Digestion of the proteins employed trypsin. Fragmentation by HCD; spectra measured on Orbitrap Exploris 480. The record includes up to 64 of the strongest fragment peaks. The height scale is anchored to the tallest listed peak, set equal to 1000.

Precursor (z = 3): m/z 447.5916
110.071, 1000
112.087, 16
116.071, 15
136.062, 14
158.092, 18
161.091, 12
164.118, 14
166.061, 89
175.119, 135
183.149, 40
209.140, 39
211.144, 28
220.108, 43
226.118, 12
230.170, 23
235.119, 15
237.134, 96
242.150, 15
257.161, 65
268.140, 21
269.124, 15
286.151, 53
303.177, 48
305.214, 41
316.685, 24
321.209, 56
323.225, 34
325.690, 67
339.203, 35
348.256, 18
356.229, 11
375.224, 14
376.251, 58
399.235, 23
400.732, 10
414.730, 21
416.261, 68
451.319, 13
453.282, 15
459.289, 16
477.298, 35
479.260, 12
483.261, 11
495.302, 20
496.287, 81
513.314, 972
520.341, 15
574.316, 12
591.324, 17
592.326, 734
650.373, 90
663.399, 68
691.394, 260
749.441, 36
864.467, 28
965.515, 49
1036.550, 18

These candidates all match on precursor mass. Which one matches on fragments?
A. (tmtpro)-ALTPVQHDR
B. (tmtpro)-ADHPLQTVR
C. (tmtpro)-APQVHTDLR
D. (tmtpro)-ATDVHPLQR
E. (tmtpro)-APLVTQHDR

D; (tmtpro)-ATDVHPLQR.

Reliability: 0.99
Annotation:
110.071 → imm H
112.087 → imm R-17
158.092 → y1-17
175.119 → y1
183.149 → internal PL-28
209.140 → internal VH-28
211.144 → internal PL
235.119 → internal HP
237.134 → internal VH
242.150 → internal LQ
257.161 → y4^2
286.151 → y2-17
303.177 → y2
305.214 → intact tag
325.690 → y5^2
339.203 → internal PLQ
348.256 → a1
375.224 → y6^2
376.251 → b1
399.235 → y3-17
414.730 → b5^2
416.261 → y3
459.289 → b2-18
477.298 → b2
483.261 → y8^2
495.302 → y4-18
496.287 → y4-17
513.314 → y4
574.316 → b3-18
592.326 → b3
650.373 → y5
663.399 → a4
691.394 → b4
749.441 → y6
864.467 → y7
965.515 → y8